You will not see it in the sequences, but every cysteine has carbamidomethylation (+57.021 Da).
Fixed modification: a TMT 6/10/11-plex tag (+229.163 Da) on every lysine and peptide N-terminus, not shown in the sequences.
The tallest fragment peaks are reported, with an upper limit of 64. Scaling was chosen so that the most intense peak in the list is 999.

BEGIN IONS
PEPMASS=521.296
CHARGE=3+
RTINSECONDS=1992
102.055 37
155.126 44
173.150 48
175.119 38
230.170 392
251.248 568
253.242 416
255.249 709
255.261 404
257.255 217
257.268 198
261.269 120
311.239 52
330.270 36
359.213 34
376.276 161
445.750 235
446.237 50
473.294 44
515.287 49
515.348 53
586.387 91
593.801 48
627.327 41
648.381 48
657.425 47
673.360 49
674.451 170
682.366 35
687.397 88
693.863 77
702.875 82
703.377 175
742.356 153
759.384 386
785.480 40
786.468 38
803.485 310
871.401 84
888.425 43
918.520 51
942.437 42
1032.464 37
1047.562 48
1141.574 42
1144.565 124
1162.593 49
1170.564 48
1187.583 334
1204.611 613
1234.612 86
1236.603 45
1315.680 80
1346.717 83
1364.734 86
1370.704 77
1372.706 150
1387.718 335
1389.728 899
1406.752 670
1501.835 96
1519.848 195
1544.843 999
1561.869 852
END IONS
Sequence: EREDEAARK 0.99
PTMs: only the fixed ones | Molecular formula: C59[13C]8H114N18[15N]2O22 | Calculated monoisotopic mass: 1560.8626 Da | Share of listed intensity explained: 27% | Backbone bonds with an ion: 6 of 8 | Observed mass: 1560.866 Da
Labelled peaks:
102.06 → E immonium
230.17 → cleaved tag
359.21 → b1
376.28 → y1
515.29 → p-H2O+++
515.35 → y2-NH3
586.39 → y3-NH3
593.80 → b8++
627.33 → b3-NH3
657.43 → y4-NH3
674.45 → y4
742.36 → b4-NH3
759.38 → b4
785.48 → y5-H2O
786.47 → y5-NH3
803.49 → y5
871.40 → b5-NH3
888.43 → b5
918.52 → y6
942.44 → b6-NH3
1047.56 → y7
1561.87 → p

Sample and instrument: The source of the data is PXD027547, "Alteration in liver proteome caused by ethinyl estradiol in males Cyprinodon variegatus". Organism of origin: Cyprinodon variegatus. Sample conditions: run type: fraction series; material: liver; sex: male; TMT mix: 5 ethinyl estradiol 100 ng/L pools and 5 solvent control (DMSO) pools; time: 7 days exposure. Protein cleavage by trypsin. Note that the instrument was LTQ Orbitrap Elite.